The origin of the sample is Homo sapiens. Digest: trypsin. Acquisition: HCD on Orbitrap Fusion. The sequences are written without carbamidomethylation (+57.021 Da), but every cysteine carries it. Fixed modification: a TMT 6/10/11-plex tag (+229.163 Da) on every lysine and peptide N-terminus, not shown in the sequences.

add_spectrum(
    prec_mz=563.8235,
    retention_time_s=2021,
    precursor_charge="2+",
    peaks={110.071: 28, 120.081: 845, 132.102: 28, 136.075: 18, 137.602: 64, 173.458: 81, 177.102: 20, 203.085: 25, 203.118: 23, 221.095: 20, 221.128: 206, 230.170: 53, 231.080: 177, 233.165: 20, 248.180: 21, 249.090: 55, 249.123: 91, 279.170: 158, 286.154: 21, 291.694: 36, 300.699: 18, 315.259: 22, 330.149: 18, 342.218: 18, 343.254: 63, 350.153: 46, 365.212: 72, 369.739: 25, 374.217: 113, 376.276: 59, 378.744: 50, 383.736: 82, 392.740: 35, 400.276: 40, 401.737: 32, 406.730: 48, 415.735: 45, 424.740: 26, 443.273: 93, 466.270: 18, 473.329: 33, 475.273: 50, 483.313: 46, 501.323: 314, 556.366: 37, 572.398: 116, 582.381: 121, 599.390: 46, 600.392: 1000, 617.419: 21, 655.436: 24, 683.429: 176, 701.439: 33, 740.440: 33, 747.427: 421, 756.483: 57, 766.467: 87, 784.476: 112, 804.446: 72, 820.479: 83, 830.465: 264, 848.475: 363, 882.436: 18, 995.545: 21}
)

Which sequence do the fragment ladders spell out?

Given a precursor m/z of 563.8235 and a charge of 2+, the neutral mass equals 1125.632 Da.

b series, read from the N-terminus, starting from a proton (1.007):
b1 343.254: +342.247 = L/I with the terminal +229.16
b2 400.276: +57.022 = G
b3 501.323: +101.047 = T
b4 600.392: +99.069 = V
b5 747.427: +147.035 = M(+15.99)
b6 848.475: +101.048 = T
b7 995.545: +147.070 = F
MH+ - H2O - last b ion: 113.08 = L/I

This spectrum was matched to IGTVM(ox)TFL, which has a computed mass of 1125.631 Da. The mass differences alone cannot distinguish L from I.

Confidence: confident, 99%
Assignments: 120.081 immonium F | 132.102 y1 | 221.095 internal M(ox)T-CO | 221.128 internal TF-CO | 230.170 intact tag | 231.080 internal M(ox)T-H2O | 249.090 internal M(ox)T | 249.123 internal TF | 279.170 y2 | 315.259 a1 | 343.254 b1 | 400.276 b2 | 473.329 a3 | 483.313 b3-H2O | 501.323 b3 | 572.398 a4 | 582.381 b4-H2O | 600.392 b4 | 683.429 b5-CH4SO | 747.427 b5 | 784.476 b6-CH4SO | 820.479 a6 | 830.465 b6-H2O | 848.475 b6 | 995.545 b7